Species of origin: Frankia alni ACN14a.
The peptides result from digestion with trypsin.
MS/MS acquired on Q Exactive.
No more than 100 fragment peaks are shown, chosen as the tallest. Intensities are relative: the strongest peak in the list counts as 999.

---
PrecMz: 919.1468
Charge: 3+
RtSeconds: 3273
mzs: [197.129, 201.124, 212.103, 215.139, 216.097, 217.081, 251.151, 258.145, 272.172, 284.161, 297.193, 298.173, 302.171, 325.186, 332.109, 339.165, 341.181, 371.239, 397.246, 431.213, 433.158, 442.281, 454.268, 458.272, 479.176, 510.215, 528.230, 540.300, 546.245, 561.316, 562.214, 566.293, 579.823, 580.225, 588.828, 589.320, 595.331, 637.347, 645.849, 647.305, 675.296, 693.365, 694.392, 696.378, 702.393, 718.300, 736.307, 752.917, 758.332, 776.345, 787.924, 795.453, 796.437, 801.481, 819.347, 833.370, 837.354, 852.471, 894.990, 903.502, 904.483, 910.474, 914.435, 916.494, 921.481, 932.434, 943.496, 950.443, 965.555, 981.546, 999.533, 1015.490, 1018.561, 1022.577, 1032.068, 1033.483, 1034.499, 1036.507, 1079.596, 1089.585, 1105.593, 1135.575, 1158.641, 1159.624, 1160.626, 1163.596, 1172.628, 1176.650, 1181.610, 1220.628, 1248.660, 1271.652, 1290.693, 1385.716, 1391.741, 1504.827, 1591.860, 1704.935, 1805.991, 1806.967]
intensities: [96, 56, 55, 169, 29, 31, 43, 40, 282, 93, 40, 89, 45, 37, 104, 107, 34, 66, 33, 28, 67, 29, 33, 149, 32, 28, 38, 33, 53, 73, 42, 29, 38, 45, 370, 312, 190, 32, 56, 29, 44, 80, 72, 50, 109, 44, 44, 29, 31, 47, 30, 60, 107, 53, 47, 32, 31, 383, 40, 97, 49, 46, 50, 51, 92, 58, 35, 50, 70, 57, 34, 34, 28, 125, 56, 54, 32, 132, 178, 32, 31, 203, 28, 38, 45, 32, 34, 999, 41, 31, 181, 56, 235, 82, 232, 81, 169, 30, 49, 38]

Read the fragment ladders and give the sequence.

The precursor at m/z 919.1468 with charge 3+ has a neutral mass of 2754.419 Da.

The y series is read from the C-terminus and starts from water plus a proton (19.018):
y2 272.172: +253.154 = a mass that would fit P + R
y3 371.239: +99.067 = V
y4 458.272: +87.033 = S
y5 595.331: +137.059 = H
y6 694.392: +99.061 = V
y7 795.453: +101.061 = T
y8 852.471: +57.018 = G
y9 965.555: +113.084 = L/I
y10 1022.577: +57.022 = G
y11 1079.596: +57.019 = G
y12 1176.650: +97.054 = P
y13 1290.693: +114.043 = N
y14 1391.741: +101.048 = T
y15 1504.827: +113.086 = L/I
y16 1591.860: +87.033 = S
y17 1704.935: +113.075 = L/I
y18 1805.991: +101.056 = T
Mass difference, last y ion to MH+: 949.43 = a gap of unknown composition

The b ladder begins at 1.007 (a proton) and is read from the N-terminus:
b2 215.139: +214.132 = a mass that would fit L/I + T
b4 431.213: +216.074 = a mass that would fit D + T, or E + S
b5 546.245: +115.032 = D
b(n) 950.443: +404.198 = a gap of unknown composition

That gives <214.132><216.074>D<404.198>TLSLTNPGGLGTVHSV<253.154>; these steps do not settle the rest. I and L are not distinguished.

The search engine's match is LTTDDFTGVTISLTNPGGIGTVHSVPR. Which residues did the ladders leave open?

The gap of 214.132 is LT, calculated 214.132.
The gap of 216.074 is TD, calculated 216.075.
The gap of 404.198 is FTGV, calculated 404.206.
The gap of 253.154 is PR, calculated 253.154.
Calculated mass 2754.419 Da; observed 2754.419 Da.

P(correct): 99%
Peak assignments: 197.129 -> b2-H2O, 201.124 -> int(VT), 212.103 -> int(NP), 215.139 -> b2, 216.097 -> int(TN), 217.081 -> int(TD), 258.145 -> int(TGV), 272.172 -> y2, 284.161 -> int(SVP), 298.173 -> y5^2+, 302.171 -> int(TIS), 325.186 -> int(PGGI), 332.109 -> int(TDD), 371.239 -> y3, 431.213 -> b4, 433.158 -> int(TTDD), 458.272 -> y4, 479.176 -> int(TDDF), 528.230 -> b5-H2O, 540.300 -> y11^2+, 546.245 -> b5, 579.823 -> y12-H2O^2+, 588.828 -> y12^2+, 595.331 -> y5, 645.849 -> y13^2+, 675.296 -> b6-H2O, 694.392 -> y6, 696.378 -> y14^2+, 752.917 -> y15^2+, 776.345 -> b7-H2O, 787.924 -> y16-NH3^2+, 795.453 -> y7, 796.437 -> y16^2+, 833.370 -> b8-H2O, 852.471 -> y8, 894.990 -> y18-NH3^2+, 903.502 -> y18^2+, 932.434 -> b9-H2O, 950.443 -> b9, 965.555 -> y9, 981.546 -> y20^2+, 1022.577 -> y10, 1032.068 -> y21^2+, 1033.483 -> b10-H2O, 1079.596 -> y11, 1105.593 -> y22^2+, 1158.641 -> y12-H2O, 1159.624 -> y12-NH3, 1160.626 -> y12-NH3 isotope, 1176.650 -> y12, 1220.628 -> y24^2+, 1290.693 -> y13, 1391.741 -> y14, 1504.827 -> y15, 1591.860 -> y16, 1704.935 -> y17, 1805.991 -> y18